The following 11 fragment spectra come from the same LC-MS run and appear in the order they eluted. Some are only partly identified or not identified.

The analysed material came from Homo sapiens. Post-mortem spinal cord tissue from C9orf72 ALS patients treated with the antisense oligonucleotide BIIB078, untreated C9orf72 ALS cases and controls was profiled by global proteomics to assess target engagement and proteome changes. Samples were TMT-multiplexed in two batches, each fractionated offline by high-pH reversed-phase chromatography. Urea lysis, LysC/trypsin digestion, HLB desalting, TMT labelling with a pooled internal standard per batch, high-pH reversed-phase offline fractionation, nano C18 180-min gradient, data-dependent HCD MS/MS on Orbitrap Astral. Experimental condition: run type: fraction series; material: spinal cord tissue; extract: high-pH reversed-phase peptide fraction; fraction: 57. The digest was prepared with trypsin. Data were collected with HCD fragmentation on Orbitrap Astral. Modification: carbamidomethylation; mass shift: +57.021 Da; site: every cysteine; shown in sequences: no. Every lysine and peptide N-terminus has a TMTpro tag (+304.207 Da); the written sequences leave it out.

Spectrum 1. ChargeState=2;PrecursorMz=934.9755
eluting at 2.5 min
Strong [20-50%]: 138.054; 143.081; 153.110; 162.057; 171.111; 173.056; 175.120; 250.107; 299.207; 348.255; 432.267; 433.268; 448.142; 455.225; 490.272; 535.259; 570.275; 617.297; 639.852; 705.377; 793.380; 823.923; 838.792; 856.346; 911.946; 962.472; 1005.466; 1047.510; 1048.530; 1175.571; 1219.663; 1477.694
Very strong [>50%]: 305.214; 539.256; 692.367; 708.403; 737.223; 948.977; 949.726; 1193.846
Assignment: QVCEPENPCK, probability 98%
Molecular formula: C66[13C]14H131N17[15N]4O25S2
Share of listed intensity explained: 23%
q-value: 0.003
Protein: Thrombospondin-2 (THBS2, P35442)
Peaks accounted for: 305.214 intact tag, 433.268 b1, 692.367 b3, 708.403 y3, 1047.510 b6, 1048.530 y6

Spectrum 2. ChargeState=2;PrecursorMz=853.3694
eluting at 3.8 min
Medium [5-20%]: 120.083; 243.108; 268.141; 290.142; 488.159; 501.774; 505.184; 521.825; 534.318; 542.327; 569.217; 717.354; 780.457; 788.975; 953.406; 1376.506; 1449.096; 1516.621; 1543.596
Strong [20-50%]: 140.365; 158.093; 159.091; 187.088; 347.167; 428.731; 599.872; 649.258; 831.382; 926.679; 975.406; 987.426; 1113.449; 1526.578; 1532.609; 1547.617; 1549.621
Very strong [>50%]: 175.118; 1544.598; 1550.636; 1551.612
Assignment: CQCFSGWEGDR, probability 99%
Molecular formula: C65[13C]7H105N19[15N]2O23S2
Share of listed intensity explained: 29%
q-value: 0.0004
Protein: Integrin beta-8 (ITGB8, P26012)
Peaks accounted for: 120.083 imm(F), 158.093 y1-NH3, 159.091 imm(W), 175.118 y1, 290.142 y2, 347.167 y3, 953.406 y8, 987.426 b5, 1113.449 y9

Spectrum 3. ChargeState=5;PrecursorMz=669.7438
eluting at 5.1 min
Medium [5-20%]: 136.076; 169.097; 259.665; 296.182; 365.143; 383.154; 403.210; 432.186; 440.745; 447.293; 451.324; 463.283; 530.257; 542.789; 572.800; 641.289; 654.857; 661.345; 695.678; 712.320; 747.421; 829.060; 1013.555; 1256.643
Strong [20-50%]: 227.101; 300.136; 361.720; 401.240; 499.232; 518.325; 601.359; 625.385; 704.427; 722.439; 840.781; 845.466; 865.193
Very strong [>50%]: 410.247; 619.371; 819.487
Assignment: AAATPEPAMAQPDSTAPEGATGQAPPSSK, probability 90%
Molecular formula: C130[13C]14H232N34[15N]4O50S
Share of listed intensity explained: 63%
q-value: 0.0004
Protein: CaM kinase-like vesicle-associated protein (CAMKV, Q8NCB2)
Peaks accounted for: 169.097 internal PA, 227.101 internal PE, 300.136 internal PAM, 361.720 y4²⁺, 401.240 y5-H2O²⁺, 410.247 y5²⁺, 447.293 b2, 451.324 y1, 499.232 internal PAMAQ, 518.325 b3, 601.359 b4-H2O, 619.371 b4, 625.385 y3, 704.427 y4-H2O, 722.439 y4, 819.487 y5, 845.466 b6, 1013.555 b8

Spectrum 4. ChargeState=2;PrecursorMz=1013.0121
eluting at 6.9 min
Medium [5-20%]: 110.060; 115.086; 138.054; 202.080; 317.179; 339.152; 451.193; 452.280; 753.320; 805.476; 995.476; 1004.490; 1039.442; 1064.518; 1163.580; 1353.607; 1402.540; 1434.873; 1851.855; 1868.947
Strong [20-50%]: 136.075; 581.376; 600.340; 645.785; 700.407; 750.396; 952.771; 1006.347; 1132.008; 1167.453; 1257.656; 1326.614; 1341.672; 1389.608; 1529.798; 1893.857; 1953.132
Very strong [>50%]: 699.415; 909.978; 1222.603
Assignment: FNSDTNEVDVPLNTR, probability 90%
Molecular formula: C80[13C]7H138N22[15N]2O31
Share of listed intensity explained: 21%
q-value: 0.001
Protein: Bone morphogenetic protein receptor type-1A (BMPR1A, P36894)
Peaks accounted for: 452.280 b1, 600.340 y5, 699.415 y6, 1004.490 precursor-NH3²⁺, 1257.656 y11, 1326.614 b9

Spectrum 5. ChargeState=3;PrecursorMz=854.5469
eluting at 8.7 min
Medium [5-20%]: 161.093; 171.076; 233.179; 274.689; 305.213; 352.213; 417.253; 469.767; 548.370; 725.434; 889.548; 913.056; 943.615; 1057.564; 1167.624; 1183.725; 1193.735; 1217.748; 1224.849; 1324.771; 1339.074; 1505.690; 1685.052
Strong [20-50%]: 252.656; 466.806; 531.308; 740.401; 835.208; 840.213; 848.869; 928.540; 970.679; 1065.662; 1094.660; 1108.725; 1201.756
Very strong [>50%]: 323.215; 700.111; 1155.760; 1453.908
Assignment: ITRPLLLLNDKPAGK, probability 60%; alternatively something else, probability 40%
Peaks accounted for: 305.213 intact tag, 848.869 precursor-NH3³⁺, 943.615 b11²⁺, 1108.725 y5, 1224.849 b8, 1453.908 b10

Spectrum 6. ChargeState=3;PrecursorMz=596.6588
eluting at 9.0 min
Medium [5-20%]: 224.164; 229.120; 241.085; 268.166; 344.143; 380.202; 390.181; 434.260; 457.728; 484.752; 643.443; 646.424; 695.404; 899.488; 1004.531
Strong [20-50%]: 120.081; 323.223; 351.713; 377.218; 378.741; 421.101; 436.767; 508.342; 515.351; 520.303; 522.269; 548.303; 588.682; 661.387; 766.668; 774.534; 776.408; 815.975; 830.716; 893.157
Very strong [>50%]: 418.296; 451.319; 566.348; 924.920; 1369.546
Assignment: ENIDIDAFDK, probability 99%
Molecular formula: C67[13C]14H128N14[15N]4O26
Share of listed intensity explained: 35%
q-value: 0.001
Protein: C-myc promoter-binding protein (DENND4A, Q7Z401)
Peaks accounted for: 120.081 imm(F), 434.260 b1, 451.319 y1, 520.303 a2, 548.303 b2, 566.348 y2, 661.387 b3, 695.404 y3-H2O, 776.408 b4, 899.488 y5, 1004.531 b6

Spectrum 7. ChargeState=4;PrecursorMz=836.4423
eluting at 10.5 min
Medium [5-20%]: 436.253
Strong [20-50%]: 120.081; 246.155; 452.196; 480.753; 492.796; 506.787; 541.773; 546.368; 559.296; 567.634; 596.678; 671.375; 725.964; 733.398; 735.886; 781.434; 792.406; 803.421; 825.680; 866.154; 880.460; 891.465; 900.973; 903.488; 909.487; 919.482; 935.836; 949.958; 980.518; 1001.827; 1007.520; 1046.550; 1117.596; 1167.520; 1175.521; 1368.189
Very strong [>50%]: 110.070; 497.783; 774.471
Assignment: LQVEHTVTEEITDVDLVHAQIHVAEGR, probability 90%
Molecular formula: C139[13C]7H237N39[15N]2O48
Share of listed intensity explained: 45%
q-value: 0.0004
Protein: Pyruvate carboxylase, mitochondrial (PC, P11498)
Peaks accounted for: 110.070 imm(H), 497.783 b6-H2O²⁺, 506.787 b6²⁺, 559.296 y10²⁺, 671.375 b9²⁺, 735.886 b10²⁺, 774.471 b4, 781.434 y7, 880.460 y16²⁺, 891.465 y8-H2O, 909.487 y8, 980.518 y9, 1007.520 b15²⁺, 1117.596 y10

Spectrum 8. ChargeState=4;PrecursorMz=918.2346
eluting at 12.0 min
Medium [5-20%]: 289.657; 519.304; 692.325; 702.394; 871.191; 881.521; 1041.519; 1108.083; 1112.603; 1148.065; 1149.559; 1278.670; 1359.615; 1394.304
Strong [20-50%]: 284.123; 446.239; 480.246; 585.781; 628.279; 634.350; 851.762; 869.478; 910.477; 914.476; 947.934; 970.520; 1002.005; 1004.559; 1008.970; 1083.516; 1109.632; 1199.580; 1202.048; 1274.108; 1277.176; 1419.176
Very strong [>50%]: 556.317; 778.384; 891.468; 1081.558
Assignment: SGEEALIIPPDAVAVDCKDPDDVVPVGQR, probability 90%
Molecular formula: C147[13C]14H263N37[15N]4O53S
Share of listed intensity explained: 41%
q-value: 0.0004
Protein: Integral membrane protein 2B (ITM2B, Q9Y287)
Peaks accounted for: 284.123 internal PDA, 556.317 y5, 778.384 b5, 851.762 y21³⁺, 869.478 y8, 891.468 b6, 1002.005 y15²⁺, 1004.559 b7, 1081.558 y10

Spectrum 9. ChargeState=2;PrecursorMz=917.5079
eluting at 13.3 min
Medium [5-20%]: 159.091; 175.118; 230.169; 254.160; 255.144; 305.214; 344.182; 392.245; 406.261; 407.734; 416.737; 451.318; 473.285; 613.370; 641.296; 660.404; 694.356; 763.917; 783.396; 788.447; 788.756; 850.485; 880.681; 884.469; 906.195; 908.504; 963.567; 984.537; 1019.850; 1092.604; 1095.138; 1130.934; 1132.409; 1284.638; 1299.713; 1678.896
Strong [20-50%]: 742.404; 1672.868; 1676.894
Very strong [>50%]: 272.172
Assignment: TELTTLEEVLEPR, probability 99%
Molecular formula: C74[13C]7H137N17[15N]2O28
Share of listed intensity explained: 50%
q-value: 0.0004
Protein: Protein tweety homolog 1 (TTYH1, Q9H313)
Peaks accounted for: 175.118 y1, 254.160 y2-H2O, 255.144 y2-NH3, 272.172 y2, 305.214 intact tag, 344.182 internal ELT, 406.261 b1, 613.370 y5, 742.404 y6, 850.485 b5, 908.504 precursor-H2O²⁺, 963.567 b6, 984.537 y8, 1092.604 b7, 1299.713 y11

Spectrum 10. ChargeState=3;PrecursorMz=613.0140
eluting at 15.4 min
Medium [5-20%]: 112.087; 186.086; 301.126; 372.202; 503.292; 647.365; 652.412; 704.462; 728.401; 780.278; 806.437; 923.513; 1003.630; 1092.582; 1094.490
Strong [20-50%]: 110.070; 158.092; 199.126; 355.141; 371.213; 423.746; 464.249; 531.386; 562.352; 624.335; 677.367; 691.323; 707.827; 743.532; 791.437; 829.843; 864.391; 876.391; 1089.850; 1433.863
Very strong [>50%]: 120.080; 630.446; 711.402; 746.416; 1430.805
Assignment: ILVLFAANWDQSR, probability 90%
Molecular formula: C79[13C]7H134N20[15N]2O22
Share of listed intensity explained: 37%
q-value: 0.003
Protein: Clavesin-2 (CLVS2, Q5SYC1)
Peaks accounted for: 112.087 imm(R-NH3), 120.080 imm(F), 158.092 y1-NH3, 372.202 y3-H2O, 531.386 b2, 630.446 b3, 691.323 y5, 743.532 b4, 876.391 y7, 1094.490 y9, 1430.805 b10-NH3

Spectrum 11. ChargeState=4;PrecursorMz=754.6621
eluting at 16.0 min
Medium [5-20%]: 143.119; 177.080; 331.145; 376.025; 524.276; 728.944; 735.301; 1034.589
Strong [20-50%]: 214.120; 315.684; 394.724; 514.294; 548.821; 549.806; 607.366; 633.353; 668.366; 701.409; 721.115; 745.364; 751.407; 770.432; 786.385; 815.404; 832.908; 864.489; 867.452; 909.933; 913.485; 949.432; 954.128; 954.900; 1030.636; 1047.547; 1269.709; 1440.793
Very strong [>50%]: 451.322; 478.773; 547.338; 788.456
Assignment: LEPGSVCAVFGLGGVGLAVIM[Oxidation]GCK, probability 90%
Molecular formula: C121[13C]14H225N29[15N]4O37S3
Share of listed intensity explained: 44%
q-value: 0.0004
Protein: Alcohol dehydrogenase class-3 (ADH5, P11766)
Peaks accounted for: 214.120 internal GGV, 331.145 internal VCA, 451.322 y1, 547.338 b2, 549.806 y7²⁺, 668.366 y3, 701.409 b4, 751.407 y4-CH4SO, 770.432 b5-H2O, 788.456 b5, 815.404 y4, 864.489 y5-CH4SO, 1047.547 b7